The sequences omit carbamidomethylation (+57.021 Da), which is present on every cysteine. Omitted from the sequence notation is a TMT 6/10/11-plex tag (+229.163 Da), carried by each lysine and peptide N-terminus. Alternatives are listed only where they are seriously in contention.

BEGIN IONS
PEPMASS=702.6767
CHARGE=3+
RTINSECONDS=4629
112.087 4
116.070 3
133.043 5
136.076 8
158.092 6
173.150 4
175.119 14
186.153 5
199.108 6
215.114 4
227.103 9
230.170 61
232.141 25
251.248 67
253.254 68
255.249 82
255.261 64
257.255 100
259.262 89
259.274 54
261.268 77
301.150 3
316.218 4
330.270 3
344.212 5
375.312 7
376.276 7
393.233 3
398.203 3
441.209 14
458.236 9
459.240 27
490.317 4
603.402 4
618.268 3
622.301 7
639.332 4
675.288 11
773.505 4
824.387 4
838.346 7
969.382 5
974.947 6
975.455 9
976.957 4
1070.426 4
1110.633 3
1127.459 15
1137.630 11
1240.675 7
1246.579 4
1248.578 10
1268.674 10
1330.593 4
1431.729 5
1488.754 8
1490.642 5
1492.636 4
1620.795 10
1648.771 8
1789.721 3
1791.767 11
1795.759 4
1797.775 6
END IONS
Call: NDYKGTMYGCPEGR [99%]
PTMs: only the fixed ones; Molecular formula: C84[13C]8H142N22[15N]2O28S2; Calculated monoisotopic mass: 2105.0076 Da; Matched intensity: 29%; Backbone bonds with an ion: 12 of 13; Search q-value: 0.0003; Protein match: Uncharacterized protein (MGAL_10B015329, A0A8B6FEK6); Location: 146-159; Taxon: Mytilus galloprovincialis; Precursor neutral mass: 2105.008 Da; Stretches of unproven order: P11-E12
Marked peaks: 175.119 y1, 232.141 y2, 458.236 y4, 618.268 y5, 675.288 y6, 838.346 y7, 969.382 y8, 1070.426 y9, 1127.459 y10, 824.387 y12++, 344.212 b1, 459.240 b2, 622.301 b3, 1137.630 b6, 1268.674 b7, 1431.729 b8, 1488.754 b9, 1648.771 b10, 158.092 y1-NH3, 215.114 y2-NH3, 441.209 y4-NH3, 316.218 a1, 1240.675 a7, 1620.795 a10, 112.087 Imm-R-NH3, 133.043 Imm-C(cam), 136.076 Imm-Y, 230.170 whole tag

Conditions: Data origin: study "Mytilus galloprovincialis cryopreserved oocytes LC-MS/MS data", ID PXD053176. Derived from Mytilus galloprovincialis. Experimental condition: material: oocytes; multiplexed conditions: seawater control, DMSO 1.5 M, ethylene glycol 1.5 M, each cryoprotectant with flash freezing or monitored slow freezing; fraction: 4. Protein cleavage by trypsin. Instrument used: LTQ Orbitrap Elite.